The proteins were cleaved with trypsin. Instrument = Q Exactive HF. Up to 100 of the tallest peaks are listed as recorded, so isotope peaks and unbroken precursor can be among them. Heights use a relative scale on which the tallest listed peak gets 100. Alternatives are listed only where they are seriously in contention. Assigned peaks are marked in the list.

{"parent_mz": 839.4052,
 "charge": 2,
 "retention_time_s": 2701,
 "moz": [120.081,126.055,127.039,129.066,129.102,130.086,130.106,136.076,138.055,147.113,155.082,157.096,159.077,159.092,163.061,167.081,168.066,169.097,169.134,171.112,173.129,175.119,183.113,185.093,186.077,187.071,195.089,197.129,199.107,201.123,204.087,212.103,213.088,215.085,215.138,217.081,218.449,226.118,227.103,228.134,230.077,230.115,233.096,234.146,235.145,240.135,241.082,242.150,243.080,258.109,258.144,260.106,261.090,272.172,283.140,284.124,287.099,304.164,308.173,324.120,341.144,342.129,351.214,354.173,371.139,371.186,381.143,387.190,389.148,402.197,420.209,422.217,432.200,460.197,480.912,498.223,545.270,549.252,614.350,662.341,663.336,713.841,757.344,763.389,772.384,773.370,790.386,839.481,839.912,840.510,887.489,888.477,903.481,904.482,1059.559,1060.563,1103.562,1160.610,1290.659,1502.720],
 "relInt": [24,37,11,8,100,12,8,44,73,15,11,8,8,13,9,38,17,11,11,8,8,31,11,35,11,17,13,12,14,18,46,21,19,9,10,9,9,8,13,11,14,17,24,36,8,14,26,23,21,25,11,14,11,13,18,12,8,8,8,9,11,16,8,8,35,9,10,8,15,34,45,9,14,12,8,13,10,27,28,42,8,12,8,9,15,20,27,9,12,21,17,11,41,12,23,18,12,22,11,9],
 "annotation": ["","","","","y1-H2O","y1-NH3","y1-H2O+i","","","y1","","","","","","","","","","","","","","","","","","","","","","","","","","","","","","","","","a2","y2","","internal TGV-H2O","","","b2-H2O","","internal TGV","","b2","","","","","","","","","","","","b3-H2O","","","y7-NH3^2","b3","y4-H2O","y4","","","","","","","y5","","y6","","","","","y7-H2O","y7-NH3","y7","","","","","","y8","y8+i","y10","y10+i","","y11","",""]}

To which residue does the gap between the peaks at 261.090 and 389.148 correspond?
The peaks are 128.058 apart, matching glutamine (Q) with residue mass 128.059.

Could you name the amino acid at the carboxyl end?
Residue: lysine (K).

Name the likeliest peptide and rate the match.
EMQETGVIQLEGESK (almost certain, 99%)